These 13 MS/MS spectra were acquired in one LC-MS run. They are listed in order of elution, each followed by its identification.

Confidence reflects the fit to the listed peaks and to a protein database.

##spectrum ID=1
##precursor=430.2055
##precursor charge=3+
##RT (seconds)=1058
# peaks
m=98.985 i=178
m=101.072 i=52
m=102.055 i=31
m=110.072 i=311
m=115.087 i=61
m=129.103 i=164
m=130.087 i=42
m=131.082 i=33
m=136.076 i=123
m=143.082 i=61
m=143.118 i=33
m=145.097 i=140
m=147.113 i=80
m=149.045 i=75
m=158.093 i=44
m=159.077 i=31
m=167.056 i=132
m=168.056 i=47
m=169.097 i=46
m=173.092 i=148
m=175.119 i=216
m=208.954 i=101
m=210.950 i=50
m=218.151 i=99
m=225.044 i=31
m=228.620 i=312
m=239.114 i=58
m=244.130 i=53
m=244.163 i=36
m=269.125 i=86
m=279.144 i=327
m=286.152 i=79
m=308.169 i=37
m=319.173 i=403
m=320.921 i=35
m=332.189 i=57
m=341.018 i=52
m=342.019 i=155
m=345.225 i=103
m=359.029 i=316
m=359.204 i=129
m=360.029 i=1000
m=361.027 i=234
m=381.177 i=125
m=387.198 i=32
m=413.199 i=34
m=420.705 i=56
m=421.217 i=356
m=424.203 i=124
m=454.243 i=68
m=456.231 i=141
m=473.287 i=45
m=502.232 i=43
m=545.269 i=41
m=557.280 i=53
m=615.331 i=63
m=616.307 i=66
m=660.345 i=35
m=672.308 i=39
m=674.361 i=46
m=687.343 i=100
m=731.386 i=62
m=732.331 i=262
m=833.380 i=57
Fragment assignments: 319.17 -> y3 | 279.14 -> y5++ | 228.62 -> y4++ | 110.07 -> Imm-H | 732.33 -> b6 | 175.12 -> y1 | 456.23 -> y4 | 424.20 -> precursor-H2O+++ | 136.08 -> Imm-Y | 269.13 -> b2-NH3 | 286.15 -> b2 | 454.24 -> b4 | 833.38 -> b7 | 557.28 -> y5 | 158.09 -> y1-NH3 | 502.23 -> y9++ | 672.31 -> y6 | 102.06 -> a1
Putative IDs:
1) ERPAYDTHGSR	confident, 99%
Cleavages seen: 7 of 10

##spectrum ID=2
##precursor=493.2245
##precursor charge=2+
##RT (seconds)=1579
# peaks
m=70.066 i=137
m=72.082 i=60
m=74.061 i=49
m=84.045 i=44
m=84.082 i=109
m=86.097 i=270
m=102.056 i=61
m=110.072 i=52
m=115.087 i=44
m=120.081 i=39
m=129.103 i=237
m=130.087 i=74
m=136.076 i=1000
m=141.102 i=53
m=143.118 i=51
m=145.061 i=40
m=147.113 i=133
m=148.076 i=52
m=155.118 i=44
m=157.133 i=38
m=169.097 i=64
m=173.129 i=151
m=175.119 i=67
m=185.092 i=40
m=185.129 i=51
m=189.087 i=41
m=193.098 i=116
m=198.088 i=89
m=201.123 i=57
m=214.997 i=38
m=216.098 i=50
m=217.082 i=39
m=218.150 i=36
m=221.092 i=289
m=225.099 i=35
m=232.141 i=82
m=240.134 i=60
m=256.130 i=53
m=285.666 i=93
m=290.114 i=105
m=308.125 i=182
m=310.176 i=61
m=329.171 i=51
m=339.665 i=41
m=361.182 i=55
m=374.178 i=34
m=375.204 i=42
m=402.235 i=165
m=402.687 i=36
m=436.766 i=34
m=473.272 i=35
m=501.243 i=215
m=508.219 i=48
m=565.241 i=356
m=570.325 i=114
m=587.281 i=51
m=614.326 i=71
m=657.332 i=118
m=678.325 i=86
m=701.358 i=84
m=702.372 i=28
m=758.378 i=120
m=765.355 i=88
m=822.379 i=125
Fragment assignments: 136.08 -> Imm-Y | 565.24 -> y5 | 221.09 -> b2 | 86.10 -> Imm-L/I | 501.24 -> y5-CH4SO | 308.13 -> b3 | 173.13 -> int(SL-CO) | 822.38 -> y8 | 758.38 -> y8-CH4SO | 193.10 -> a2 | 290.11 -> b3-H2O | 765.36 -> y7 | 678.33 -> y6 | 701.36 -> y7-CH4SO | 232.14 -> y2 | 614.33 -> y6-CH4SO | 175.12 -> y1 | 102.06 -> Imm-E | 201.12 -> int(SL) | 361.18 -> y3 | 508.22 -> y4 | 84.05 -> Imm-E-H2O | 339.67 -> y6++ | 145.06 -> int(GS) | 402.69 -> y8-H2O++ | 374.18 -> y7-H2O++
Putative IDs:
1) YGSLGM[+15.9949]EGR	confident, 99%
Cleavages seen: 8 of 8

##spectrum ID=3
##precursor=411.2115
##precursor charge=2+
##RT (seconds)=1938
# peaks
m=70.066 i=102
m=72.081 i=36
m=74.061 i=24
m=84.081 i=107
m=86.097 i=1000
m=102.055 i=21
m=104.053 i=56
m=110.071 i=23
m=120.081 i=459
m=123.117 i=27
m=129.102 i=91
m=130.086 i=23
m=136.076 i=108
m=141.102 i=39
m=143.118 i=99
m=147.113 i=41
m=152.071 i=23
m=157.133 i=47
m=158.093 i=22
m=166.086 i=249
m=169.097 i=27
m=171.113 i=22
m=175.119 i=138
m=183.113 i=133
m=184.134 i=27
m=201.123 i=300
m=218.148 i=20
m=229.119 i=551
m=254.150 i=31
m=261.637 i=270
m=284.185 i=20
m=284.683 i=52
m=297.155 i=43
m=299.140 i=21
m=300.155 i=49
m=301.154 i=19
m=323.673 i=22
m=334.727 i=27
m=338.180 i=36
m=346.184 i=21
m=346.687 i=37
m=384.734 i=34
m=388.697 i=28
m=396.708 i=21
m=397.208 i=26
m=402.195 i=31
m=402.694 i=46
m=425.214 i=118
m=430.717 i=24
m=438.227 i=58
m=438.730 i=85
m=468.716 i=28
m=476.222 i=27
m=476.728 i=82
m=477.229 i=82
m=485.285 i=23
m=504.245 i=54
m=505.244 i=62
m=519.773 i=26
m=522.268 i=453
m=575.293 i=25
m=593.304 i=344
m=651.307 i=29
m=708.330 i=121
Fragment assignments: 86.10 -> Imm-L/I | 229.12 -> b2 | 522.27 -> y4 | 593.30 -> y5 | 201.12 -> a2 | 261.64 -> y4++ | 175.12 -> y1 | 708.33 -> y6 | 425.21 -> y3 | 136.08 -> Imm-Y | 70.07 -> Imm-P | 505.24 -> y4-NH3 | 300.16 -> b3 | 402.69 -> precursor-NH3++ | 297.16 -> y5++ | 141.10 -> int(AP-CO) | 338.18 -> y2 | 169.10 -> int(AP) | 397.21 -> b4 | 575.29 -> y5-H2O | 158.09 -> y1-NH3
Putative IDs:
1) LDAPSYR	confident, 99%
Cleavages seen: 6 of 6

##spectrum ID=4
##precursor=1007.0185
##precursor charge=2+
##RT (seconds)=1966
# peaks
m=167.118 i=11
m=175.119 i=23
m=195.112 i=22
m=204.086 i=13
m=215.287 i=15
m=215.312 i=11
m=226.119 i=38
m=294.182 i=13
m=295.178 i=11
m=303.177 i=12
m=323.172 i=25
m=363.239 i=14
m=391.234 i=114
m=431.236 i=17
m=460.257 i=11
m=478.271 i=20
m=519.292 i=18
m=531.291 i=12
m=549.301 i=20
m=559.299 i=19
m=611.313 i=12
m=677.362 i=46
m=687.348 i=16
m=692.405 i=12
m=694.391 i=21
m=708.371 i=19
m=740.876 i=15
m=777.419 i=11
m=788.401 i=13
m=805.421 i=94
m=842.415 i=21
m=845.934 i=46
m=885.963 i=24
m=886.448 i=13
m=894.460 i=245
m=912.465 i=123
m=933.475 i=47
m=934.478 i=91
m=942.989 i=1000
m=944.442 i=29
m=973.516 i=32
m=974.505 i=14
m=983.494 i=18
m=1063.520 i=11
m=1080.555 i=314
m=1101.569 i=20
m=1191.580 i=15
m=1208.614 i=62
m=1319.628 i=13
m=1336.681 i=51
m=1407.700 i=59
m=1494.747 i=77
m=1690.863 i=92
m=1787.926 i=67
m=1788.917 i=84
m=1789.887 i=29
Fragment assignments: 942.99 -> y17++ | 1080.56 -> y9 | 894.46 -> y16++ | 912.47 -> y7 | 391.23 -> int(PPPV) | 805.42 -> b9 | 1690.86 -> y15 | 934.48 -> y17-NH3++ | 1788.92 -> y16 isotope | 1494.75 -> y13 | 1787.93 -> y16 | 1208.61 -> y10 | 1407.70 -> y12 | 1336.68 -> y11 | 933.48 -> b10 | 677.36 -> b8 | 845.93 -> y15++ | 226.12 -> b3 | 323.17 -> b4 | 175.12 -> y1 | 195.11 -> int(PP) | 549.30 -> int(PPPVSA) | 1101.57 -> b12 | 559.30 -> y4 | 983.49 -> y8 | 519.29 -> b6 | 431.24 -> y3 | 687.35 -> y5 | 1191.58 -> y10-NH3 | 788.40 -> b9-NH3 | 294.18 -> int(PPV) | 303.18 -> y2 | 611.31 -> int(PVSAQQ) | 295.18 -> a4 | 167.12 -> int(PP-CO) | 1063.52 -> y9-NH3
Putative IDs:
1) GAPPPVSAQQPAPQQQQQR	confident, 99%
Cleavages seen: 15 of 18

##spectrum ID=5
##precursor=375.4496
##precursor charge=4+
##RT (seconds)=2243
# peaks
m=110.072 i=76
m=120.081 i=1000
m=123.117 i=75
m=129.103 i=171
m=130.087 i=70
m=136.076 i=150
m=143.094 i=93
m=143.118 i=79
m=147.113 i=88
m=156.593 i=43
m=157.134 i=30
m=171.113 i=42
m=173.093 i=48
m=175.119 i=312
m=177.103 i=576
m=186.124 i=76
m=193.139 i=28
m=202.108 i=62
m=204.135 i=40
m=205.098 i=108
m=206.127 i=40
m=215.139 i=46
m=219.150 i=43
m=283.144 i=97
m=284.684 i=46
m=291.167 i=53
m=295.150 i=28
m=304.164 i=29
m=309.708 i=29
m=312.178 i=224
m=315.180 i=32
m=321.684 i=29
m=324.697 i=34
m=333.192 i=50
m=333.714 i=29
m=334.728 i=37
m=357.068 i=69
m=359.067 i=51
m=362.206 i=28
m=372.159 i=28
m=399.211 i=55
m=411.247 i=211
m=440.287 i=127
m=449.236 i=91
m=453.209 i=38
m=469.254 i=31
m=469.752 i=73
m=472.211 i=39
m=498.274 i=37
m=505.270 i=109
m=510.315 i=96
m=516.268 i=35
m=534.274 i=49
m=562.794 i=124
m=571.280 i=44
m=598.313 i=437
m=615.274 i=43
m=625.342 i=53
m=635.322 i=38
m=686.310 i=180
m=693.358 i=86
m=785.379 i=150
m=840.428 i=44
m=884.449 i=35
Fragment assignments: 120.08 -> Imm-F | 177.10 -> a2 | 598.31 -> y10++ | 175.12 -> y1 | 312.18 -> y2 | 411.25 -> y3 | 562.79 -> y9++ | 205.10 -> b2 | 510.32 -> y4 | 143.12 -> int(VA-CO) | 110.07 -> Imm-H | 399.21 -> y10+++ | 625.34 -> y5 | 156.59 -> y2++ | 171.11 -> int(VA) | 206.13 -> y3++ | 498.27 -> y8++ | 304.16 -> b3 | 295.15 -> y2-NH3
Putative IDs:
1) GFVAERDVDVVHR	confident, 99%
Cleavages seen: 9 of 12

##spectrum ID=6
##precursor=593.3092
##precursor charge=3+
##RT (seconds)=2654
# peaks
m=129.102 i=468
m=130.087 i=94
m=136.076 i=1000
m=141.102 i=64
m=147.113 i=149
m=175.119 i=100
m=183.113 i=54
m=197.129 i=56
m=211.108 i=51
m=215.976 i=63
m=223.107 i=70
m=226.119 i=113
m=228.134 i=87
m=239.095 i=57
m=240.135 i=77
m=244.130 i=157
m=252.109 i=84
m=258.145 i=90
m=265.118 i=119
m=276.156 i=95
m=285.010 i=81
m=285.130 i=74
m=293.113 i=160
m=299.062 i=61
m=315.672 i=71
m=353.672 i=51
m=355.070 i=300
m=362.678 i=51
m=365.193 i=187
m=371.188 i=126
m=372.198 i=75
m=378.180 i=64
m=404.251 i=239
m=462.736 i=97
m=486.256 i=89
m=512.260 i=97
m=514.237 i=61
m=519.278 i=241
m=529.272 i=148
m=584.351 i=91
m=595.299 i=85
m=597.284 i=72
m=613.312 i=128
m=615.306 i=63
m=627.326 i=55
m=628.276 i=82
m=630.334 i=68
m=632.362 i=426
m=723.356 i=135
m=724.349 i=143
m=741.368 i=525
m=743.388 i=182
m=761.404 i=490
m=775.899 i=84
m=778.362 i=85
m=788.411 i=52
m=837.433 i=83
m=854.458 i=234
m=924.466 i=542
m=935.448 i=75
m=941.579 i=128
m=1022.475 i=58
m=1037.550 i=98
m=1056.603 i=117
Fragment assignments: 136.08 -> Imm-Y | 924.47 -> y7 | 741.37 -> b6 | 761.40 -> y6 | 129.10 -> y1-H2O | 632.36 -> y5 | 519.28 -> y4 | 404.25 -> y3 | 854.46 -> b7 | 365.19 -> b3 | 743.39 -> y6-H2O | 293.11 -> int(YE) | 244.13 -> int(DK) | 147.11 -> y1 | 723.36 -> b6-H2O | 613.31 -> b5 | 371.19 -> b6++ | 265.12 -> int(YE-CO) | 1037.55 -> y8 | 512.26 -> b4 | 462.74 -> y7++ | 276.16 -> y2 | 130.09 -> y1-NH3 | 258.15 -> y2-H2O | 486.26 -> int(ELDK) | 228.13 -> b2 | 595.30 -> b5-H2O | 252.11 -> int(NH) | 775.90 -> y12++ | 837.43 -> b7-NH3 | 372.20 -> y6-H2O++ | 514.24 -> int(HFTQ) | 362.68 -> b6-NH3++ | 211.11 -> b2-NH3
Putative IDs:
1) INHFTQIYELDKEK	confident, 99%
Cleavages seen: 12 of 13

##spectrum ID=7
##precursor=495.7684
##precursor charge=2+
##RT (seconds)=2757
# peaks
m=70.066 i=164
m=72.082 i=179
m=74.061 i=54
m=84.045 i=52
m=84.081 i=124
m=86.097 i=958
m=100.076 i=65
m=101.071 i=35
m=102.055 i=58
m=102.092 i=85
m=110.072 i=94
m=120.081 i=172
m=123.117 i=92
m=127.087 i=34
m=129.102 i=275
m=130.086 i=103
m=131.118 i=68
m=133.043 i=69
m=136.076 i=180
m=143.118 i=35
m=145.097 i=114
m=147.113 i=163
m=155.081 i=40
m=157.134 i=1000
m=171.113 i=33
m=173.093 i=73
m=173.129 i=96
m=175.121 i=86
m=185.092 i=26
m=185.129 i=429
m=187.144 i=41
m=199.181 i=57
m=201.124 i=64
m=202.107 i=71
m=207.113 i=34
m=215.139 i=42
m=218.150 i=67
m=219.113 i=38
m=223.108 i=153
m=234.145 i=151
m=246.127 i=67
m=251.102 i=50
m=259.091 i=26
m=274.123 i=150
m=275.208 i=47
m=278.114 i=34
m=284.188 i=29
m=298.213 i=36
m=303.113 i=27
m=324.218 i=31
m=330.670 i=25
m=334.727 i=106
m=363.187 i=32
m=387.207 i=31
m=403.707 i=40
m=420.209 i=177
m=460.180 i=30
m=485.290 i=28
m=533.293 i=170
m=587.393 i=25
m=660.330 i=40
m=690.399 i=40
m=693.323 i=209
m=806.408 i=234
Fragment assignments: 157.13 -> a2 | 86.10 -> Imm-L/I | 185.13 -> b2 | 129.10 -> y1-H2O | 806.41 -> y7 | 693.32 -> y6 | 420.21 -> y4 | 533.29 -> y5 | 147.11 -> y1 | 234.15 -> y2 | 274.12 -> int(LC[+57.0215]) | 84.08 -> Imm-K-NH3 | 130.09 -> y1-NH3 | 133.04 -> Imm-C(cam) | 246.13 -> int(LC[+57.0215]-CO) | 102.06 -> Imm-E | 84.05 -> Imm-E-H2O | 403.71 -> y7++ | 298.21 -> b3 | 143.12 -> int(IG-CO) | 171.11 -> int(IG) | 363.19 -> y3 | 387.21 -> int(ILC[+57.0215])
Putative IDs:
1) AILC[+57.0215]IGESK	confident, 99%
Cleavages seen: 7 of 8

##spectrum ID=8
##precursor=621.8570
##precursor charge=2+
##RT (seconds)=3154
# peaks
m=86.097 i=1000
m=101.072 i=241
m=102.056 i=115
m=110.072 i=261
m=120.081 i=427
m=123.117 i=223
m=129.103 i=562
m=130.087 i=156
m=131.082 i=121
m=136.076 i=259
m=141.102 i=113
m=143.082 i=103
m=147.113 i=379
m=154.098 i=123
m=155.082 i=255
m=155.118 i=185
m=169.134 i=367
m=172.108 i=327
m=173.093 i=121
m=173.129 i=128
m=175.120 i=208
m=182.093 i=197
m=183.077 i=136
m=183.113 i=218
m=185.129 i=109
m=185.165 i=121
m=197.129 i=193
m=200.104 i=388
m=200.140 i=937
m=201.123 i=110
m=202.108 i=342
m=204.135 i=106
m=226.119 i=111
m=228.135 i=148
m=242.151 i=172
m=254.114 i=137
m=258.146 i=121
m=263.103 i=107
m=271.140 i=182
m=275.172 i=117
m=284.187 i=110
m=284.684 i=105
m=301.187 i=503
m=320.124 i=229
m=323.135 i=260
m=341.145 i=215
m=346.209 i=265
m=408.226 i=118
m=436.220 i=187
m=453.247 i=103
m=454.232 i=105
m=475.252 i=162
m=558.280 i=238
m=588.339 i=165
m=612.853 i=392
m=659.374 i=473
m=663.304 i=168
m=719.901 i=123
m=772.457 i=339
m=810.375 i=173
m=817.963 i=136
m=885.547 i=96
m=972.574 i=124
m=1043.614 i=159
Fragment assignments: 86.10 -> Imm-L/I | 129.10 -> y1-H2O | 659.37 -> y6 | 612.85 -> precursor-H2O++ | 200.10 -> b2 | 147.11 -> y1 | 772.46 -> y7 | 172.11 -> a2 | 346.21 -> y3 | 101.07 -> a1 | 183.11 -> int(SL-H2O) | 341.15 -> b4-NH3 | 182.09 -> b2-H2O | 271.14 -> b3 | 588.34 -> y5 | 475.25 -> y4 | 1043.61 -> y10 | 130.09 -> y1-NH3 | 254.11 -> b3-NH3 | 183.08 -> b2-NH3 | 173.13 -> int(SL-CO) | 972.57 -> y9 | 258.15 -> y2-NH3 | 275.17 -> y2 | 102.06 -> Imm-E | 201.12 -> int(SL) | 185.13 -> int(IA) | 454.23 -> b5-NH3 | 143.08 -> int(AA) | 453.25 -> b5-H2O | 885.55 -> y8
Putative IDs:
1) QAASLIALEAQK	confident, 99%
Cleavages seen: 10 of 11

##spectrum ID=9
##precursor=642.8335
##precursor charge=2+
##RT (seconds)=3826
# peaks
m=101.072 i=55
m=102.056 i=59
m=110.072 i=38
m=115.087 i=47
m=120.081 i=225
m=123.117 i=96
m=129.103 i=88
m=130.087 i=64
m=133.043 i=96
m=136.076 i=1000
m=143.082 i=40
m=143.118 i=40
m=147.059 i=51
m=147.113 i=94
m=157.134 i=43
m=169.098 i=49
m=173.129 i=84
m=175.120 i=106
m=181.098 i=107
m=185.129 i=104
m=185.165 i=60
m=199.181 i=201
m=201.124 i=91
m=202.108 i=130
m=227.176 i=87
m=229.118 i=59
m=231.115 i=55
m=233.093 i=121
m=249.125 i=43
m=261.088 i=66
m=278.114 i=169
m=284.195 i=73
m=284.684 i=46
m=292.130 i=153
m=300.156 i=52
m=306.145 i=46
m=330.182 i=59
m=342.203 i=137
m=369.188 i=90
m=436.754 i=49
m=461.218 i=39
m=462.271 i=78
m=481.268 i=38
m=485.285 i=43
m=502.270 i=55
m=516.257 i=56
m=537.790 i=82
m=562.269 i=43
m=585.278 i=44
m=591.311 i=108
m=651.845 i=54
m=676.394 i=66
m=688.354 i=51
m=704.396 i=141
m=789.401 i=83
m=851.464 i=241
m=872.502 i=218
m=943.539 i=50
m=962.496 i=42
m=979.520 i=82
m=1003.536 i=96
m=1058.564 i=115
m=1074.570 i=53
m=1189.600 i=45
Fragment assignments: 136.08 -> Imm-Y | 851.46 -> y7 | 120.08 -> Imm-F | 704.40 -> y6 | 591.31 -> y5 | 175.12 -> y1 | 979.52 -> y8 | 462.27 -> y4 | 102.06 -> Imm-E | 101.07 -> Imm-Q | 115.09 -> a2 | 306.15 -> b3 | 962.50 -> y8-NH3 | 143.08 -> b2
Putative IDs:
1) AAYQFLESSLR	confident, 99%
Cleavages seen: 7 of 10

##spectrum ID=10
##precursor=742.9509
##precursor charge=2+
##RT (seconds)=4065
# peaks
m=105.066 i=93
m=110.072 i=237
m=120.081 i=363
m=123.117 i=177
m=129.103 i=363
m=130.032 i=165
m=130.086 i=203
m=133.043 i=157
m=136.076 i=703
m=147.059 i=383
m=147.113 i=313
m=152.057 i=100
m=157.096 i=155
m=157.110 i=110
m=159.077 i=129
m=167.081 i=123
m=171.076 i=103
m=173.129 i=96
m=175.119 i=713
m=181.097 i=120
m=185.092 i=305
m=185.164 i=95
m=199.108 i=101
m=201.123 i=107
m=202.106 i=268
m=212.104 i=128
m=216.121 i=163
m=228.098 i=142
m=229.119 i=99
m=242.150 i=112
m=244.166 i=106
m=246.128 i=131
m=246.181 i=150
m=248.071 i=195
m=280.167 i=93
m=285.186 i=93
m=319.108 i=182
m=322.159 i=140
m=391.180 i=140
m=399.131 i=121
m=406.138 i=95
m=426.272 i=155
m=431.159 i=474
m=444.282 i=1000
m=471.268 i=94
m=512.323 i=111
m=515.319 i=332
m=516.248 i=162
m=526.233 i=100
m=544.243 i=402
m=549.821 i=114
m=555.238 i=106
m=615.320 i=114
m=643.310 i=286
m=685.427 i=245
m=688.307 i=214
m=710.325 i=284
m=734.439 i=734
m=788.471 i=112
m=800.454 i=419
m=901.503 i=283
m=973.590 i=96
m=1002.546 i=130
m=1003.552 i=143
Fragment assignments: 734.44 -> precursor-NH3++ | 175.12 -> y1 | 136.08 -> Imm-Y | 549.82 -> b9++ | 788.47 -> b6 | 512.32 -> b4 | 157.11 -> y1-H2O | 973.59 -> y8
Putative IDs:
1) RLLELYPNVLVR	probable, 90%
Cleavages seen: 4 of 11

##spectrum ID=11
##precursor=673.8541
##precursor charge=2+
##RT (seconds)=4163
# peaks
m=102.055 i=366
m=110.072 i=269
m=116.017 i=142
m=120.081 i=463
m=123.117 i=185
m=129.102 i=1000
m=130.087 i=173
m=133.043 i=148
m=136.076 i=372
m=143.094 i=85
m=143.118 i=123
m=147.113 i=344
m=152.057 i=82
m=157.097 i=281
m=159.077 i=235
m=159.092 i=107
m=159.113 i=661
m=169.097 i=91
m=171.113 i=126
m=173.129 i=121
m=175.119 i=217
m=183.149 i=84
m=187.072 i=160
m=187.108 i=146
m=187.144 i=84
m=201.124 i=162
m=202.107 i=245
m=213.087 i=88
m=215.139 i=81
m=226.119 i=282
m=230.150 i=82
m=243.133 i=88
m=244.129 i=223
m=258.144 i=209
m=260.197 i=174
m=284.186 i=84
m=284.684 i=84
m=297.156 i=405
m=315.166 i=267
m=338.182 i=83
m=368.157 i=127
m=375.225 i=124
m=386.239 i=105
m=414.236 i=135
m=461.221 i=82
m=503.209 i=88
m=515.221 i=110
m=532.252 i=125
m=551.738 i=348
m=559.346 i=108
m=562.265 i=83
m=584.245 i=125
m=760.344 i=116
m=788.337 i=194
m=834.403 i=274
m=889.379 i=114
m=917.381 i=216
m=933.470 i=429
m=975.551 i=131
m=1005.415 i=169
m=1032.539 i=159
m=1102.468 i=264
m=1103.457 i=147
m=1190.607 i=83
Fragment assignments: 129.10 -> a2 | 933.47 -> y8 | 297.16 -> b4-H2O | 147.11 -> y1 | 226.12 -> b3-H2O | 157.10 -> b2 | 834.40 -> y7 | 315.17 -> b4 | 244.13 -> b3 | 258.14 -> int(VSA) | 260.20 -> y2 | 130.09 -> y1-NH3 | 1032.54 -> y9 | 133.04 -> Imm-C(cam) | 414.24 -> b5 | 375.23 -> y3 | 559.35 -> y5 | 386.24 -> a5 | 1190.61 -> y11
Putative IDs:
1) GVSAVVC[+57.0215]DALDLK	confident, 99%
Cleavages seen: 9 of 12

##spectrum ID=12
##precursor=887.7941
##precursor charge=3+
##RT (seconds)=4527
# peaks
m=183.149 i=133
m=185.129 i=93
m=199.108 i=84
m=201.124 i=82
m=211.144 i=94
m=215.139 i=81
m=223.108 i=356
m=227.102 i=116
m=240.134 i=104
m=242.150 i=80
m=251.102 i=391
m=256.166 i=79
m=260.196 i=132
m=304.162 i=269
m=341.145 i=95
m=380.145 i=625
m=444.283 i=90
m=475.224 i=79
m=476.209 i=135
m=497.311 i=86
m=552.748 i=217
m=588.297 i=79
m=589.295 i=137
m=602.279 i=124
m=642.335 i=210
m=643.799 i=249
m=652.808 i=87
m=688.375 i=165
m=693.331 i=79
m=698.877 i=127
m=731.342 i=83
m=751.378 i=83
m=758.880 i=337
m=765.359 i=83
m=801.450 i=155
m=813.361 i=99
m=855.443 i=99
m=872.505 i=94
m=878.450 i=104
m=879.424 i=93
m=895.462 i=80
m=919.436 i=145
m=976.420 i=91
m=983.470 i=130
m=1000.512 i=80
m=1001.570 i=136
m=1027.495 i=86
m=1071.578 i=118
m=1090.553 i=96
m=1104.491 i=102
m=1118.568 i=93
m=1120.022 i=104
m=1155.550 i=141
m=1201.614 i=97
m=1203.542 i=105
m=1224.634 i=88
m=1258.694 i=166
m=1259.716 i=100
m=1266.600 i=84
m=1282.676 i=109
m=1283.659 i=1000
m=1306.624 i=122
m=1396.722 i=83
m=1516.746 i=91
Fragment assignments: 643.80 -> b10-H2O++ | 552.75 -> b8++ | 1258.69 -> y12 | 1001.57 -> y9 | 260.20 -> y2 | 602.28 -> b9++ | 1203.54 -> b9 | 1104.49 -> b8 | 813.36 -> b6 | 1201.61 -> b21++ | 872.51 -> y8 | 976.42 -> b7 | 652.81 -> b10++ | 765.36 -> b13-H2O++ | 693.33 -> b11-H2O++
Putative IDs:
1) DFLHHYYQVTVGSLELAANKDIK	probable, 90%
Cleavages seen: 9 of 22

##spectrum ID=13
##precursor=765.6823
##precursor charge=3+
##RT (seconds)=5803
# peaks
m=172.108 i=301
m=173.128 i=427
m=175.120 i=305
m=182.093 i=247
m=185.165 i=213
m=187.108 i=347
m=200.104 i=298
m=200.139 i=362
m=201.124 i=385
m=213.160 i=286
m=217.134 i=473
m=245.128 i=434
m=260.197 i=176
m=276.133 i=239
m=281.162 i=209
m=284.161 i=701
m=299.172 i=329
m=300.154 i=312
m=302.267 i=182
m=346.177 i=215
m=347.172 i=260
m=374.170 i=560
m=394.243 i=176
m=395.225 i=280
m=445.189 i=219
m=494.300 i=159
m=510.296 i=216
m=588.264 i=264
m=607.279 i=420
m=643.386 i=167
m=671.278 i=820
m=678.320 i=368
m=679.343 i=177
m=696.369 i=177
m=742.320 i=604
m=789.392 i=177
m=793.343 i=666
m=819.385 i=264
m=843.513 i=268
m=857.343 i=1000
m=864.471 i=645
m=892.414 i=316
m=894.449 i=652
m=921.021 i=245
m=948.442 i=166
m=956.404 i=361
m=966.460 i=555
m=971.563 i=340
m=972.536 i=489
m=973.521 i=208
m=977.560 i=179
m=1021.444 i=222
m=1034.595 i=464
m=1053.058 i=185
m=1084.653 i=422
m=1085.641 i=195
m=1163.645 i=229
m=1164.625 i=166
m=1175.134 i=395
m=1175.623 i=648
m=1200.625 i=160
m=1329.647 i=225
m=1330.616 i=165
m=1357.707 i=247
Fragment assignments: 857.34 -> y7 | 671.28 -> y5 | 793.34 -> y7-CH4SO | 742.32 -> y6 | 374.17 -> int(PFE) | 966.46 -> b9 | 607.28 -> y5-CH4SO | 678.32 -> y6-CH4SO | 956.40 -> y8 | 892.41 -> y8-CH4SO | 300.15 -> b3 | 175.12 -> y1 | 395.23 -> b4-H2O | 588.26 -> int(PFEVD) | 819.39 -> b8 | 948.44 -> b9-H2O
Putative IDs:
1) IGELFDSGFPFEVDAGEM[+15.9949]YR	probable, 90%
Cleavages seen: 8 of 19
Looks chimeric with: AGFAVLQSLANGLLR, charge 2, m/z 765.45; its peaks: 276.13 -> b3 | 347.17 -> b4 | 643.39 -> y6 | 971.56 -> y9

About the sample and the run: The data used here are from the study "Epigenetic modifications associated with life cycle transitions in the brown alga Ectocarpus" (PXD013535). Sample source (organism): Ectocarpus siliculosus. Recorded for this sample: strain: Ec32; material: histones from isolated nuclei; extract: acid-extracted histones, SDS-PAGE gel band, protease digest. Digestion protease: trypsin. Tandem mass spectra were obtained on Q Exactive HF-X by means of HCD fragmentation.